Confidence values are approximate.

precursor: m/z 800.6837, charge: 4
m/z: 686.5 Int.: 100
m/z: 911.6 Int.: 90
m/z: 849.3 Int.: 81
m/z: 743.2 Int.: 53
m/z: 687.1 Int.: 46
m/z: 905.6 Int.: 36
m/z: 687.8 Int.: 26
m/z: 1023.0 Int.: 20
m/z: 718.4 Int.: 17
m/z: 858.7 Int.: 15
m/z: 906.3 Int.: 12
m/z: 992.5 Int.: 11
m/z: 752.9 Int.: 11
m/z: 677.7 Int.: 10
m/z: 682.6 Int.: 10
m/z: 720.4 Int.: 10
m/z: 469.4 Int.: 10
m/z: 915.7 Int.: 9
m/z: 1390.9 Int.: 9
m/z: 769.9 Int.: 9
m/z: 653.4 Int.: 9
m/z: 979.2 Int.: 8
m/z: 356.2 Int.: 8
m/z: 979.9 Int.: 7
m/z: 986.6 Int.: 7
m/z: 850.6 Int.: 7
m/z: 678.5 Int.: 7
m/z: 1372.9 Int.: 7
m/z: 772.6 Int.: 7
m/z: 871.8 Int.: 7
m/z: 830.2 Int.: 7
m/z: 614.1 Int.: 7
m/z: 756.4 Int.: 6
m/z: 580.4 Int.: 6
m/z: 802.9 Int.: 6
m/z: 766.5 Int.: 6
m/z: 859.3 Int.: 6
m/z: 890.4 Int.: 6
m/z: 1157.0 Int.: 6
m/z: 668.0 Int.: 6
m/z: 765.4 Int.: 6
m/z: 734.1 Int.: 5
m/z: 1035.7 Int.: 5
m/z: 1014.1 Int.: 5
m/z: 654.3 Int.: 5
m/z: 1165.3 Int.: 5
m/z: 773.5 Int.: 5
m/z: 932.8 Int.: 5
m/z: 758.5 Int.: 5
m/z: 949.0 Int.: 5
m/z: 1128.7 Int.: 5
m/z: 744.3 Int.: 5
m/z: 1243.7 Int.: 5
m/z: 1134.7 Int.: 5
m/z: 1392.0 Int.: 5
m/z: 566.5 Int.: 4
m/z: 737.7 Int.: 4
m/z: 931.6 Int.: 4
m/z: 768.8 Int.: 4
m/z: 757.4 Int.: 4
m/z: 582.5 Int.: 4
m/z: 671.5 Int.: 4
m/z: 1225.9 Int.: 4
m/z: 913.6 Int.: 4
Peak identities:
931.6 y(8)
686.5 y(12)^2
743.2 y(13)^2
849.3 y(15)^2
905.6 y(16)^2
1128.7 y(20)^2
911.6 y(25)^3
356.2 b(3)
469.4 b(4)
566.5 b(5)
1390.9 b(13)
858.7 b(16)^2
913.6 y(8)-H2O
1392.0 b(13) iso1
Hits:
1. ILELPYASGDLSMLVLLPDEVSGLERIEK (0.90)
Modifications: none
Cleavages seen: 9 of 28
Measured neutral mass: 3198.706 Da
Order taken from the database: I1-E3, Y6-G9, D10-M13, V15-L16, P18-V21, S22-K29

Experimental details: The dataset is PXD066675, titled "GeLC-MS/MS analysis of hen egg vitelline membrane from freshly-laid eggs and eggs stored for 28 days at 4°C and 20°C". Biological source: Gallus gallus. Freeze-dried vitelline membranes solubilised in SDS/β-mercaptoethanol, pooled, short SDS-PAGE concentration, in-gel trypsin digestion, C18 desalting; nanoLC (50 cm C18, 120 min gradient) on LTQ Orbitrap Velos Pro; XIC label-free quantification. Peptides were produced with trypsin as the protease. Tandem mass spectra were obtained on LTQ Orbitrap Velos. Fragments were measured at unit resolution, so match them within 0.5 m/z.